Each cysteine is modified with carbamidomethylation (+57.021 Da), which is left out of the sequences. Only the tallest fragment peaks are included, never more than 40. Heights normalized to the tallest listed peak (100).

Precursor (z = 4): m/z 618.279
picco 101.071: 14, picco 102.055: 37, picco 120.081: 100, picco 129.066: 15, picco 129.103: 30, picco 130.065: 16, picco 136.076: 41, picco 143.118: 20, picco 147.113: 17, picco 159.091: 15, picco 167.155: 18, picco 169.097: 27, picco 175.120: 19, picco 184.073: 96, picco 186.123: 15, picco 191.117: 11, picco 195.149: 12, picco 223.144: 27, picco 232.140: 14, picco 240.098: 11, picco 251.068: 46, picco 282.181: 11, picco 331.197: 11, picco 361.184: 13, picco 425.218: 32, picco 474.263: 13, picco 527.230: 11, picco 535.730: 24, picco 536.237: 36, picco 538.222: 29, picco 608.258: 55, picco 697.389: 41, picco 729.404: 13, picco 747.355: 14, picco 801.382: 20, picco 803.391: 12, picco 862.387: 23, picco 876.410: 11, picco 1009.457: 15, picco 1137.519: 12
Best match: YETPEEAEAAIEQFN[Deamidated]GSELEGR 90%
Calculated mass: 2469.0820 Da; Cleavages seen: 8 of 21; Protein: RRM domain-containing protein (D9Q98_002171, A0A9D4TVV3); Location: 196-217; Residues the ladder does not order: Y1-E12, G16-E18
Annotation: 101.071 imm(Q) | 102.055 imm(E) | 120.081 imm(F) | 136.076 imm(Y) | 175.120 y1 | 232.140 y2 | 361.184 y3 | 474.263 y4 | 747.355 y7 | 862.387 y8 | 1009.457 y9 | 1137.519 y10

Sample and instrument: Material from Chlorella vulgaris was analysed. Sample conditions: material: whole cells; treatment: spark discharge; extract: pellet; time: directly processed. Cleaved with trypsin. The peptide ions were fragmented by HCD; the mass spectrometer was Q Exactive.